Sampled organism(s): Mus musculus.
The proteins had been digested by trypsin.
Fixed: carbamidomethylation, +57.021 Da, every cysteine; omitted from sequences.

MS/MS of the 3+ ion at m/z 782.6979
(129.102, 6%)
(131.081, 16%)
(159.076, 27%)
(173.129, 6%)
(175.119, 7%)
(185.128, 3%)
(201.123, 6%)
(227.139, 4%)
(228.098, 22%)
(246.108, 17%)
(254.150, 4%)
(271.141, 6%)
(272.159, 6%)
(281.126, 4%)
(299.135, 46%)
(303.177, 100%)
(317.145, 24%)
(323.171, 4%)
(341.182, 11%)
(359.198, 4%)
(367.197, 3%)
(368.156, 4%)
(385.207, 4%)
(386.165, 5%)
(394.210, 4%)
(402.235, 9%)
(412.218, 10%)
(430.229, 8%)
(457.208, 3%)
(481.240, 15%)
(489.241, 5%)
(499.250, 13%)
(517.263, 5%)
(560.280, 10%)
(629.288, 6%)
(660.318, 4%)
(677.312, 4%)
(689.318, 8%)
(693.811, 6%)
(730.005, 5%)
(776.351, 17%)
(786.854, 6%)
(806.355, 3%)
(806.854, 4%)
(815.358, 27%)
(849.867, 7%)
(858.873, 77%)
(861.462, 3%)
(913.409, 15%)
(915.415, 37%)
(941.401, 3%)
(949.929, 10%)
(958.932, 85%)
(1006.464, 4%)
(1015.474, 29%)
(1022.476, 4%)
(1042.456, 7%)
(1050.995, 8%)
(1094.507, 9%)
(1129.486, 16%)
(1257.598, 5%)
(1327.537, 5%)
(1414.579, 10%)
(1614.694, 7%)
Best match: SASALSISGGEEKSEHSEAADQR (confidence 0.99)
Mass error: -0.5 ppm; Intensity explained: 87%; Bonds covered: 19 of 22; Measured neutral mass: 2345.072 Da; Order not shown by the fragments: S1-A2, G10-E11, A20-D21
Peaks accounted for:
m/z 303.177: y2+
m/z 958.932: y18++
m/z 858.873: y16++
m/z 299.135: b4-H2O+
m/z 915.415: y17++
m/z 1015.474: y19++
m/z 159.076: b2+
m/z 815.358: y15++
m/z 317.145: b4+
m/z 228.098: b3-H2O+
m/z 776.351: y7+
m/z 246.108: b3+
m/z 1129.486: y10+
m/z 131.081: a2+
m/z 913.409: y8+
m/z 499.250: b6-H2O+
m/z 560.280: y5+
m/z 949.929: y18-H2O++
m/z 412.218: b5-H2O+
m/z 402.235: a5+
m/z 1094.507: y21++
m/z 430.229: b5+
m/z 1050.995: y20++
m/z 689.318: y6+
m/z 849.867: y16-H2O++
m/z 175.119: y1+
m/z 1042.456: y9+
m/z 786.854: y14++
m/z 173.129: int LS-CO
m/z 201.123: int LS
m/z 272.159: int SAL
m/z 629.288: y11++
m/z 693.811: y12++
m/z 386.165: int AADQ
m/z 730.005: y21+++
m/z 517.263: b6+
m/z 489.241: y4+
m/z 254.150: int SAL-H2O
m/z 1006.464: y19-H2O++
m/z 806.854: y15-H2O++ isotope
m/z 185.128: int AL
m/z 806.355: y15-H2O++
m/z 457.208: y8++